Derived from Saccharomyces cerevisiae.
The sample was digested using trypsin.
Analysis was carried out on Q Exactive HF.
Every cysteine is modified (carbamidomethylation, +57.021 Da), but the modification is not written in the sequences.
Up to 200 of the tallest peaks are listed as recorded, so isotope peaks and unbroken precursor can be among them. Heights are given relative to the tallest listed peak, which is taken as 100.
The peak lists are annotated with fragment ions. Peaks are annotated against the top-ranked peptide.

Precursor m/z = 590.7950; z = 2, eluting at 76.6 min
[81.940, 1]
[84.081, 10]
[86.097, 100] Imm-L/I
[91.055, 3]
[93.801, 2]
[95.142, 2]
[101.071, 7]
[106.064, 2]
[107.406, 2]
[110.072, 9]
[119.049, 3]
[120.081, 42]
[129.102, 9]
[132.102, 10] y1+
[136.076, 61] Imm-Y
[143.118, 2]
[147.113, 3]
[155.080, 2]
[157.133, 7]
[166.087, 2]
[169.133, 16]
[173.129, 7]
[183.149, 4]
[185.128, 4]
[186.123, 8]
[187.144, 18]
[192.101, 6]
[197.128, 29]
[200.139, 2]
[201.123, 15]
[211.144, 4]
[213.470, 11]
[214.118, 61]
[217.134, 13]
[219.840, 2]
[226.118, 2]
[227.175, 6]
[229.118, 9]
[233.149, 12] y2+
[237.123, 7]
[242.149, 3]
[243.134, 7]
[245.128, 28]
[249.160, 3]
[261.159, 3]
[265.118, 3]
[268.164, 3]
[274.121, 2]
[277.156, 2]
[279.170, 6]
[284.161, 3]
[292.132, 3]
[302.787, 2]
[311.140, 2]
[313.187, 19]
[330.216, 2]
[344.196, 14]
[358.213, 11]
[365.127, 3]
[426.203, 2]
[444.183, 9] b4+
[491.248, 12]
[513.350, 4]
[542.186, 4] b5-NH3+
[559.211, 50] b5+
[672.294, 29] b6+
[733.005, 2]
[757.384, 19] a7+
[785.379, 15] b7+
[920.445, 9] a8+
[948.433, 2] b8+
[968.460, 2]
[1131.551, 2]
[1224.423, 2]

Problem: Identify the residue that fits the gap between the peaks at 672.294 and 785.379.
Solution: Observed difference: 113.085. Matching residue: leucine or isoleucine (L/I). Residue mass: 113.084.

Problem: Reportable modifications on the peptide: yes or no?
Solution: No, nothing to report.

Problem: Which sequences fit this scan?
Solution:
- RDGDDLIYTL, confident

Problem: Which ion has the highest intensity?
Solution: At m/z 86.097 the ion is Imm-L/I, which denotes the immonium ion of leucine or isoleucine.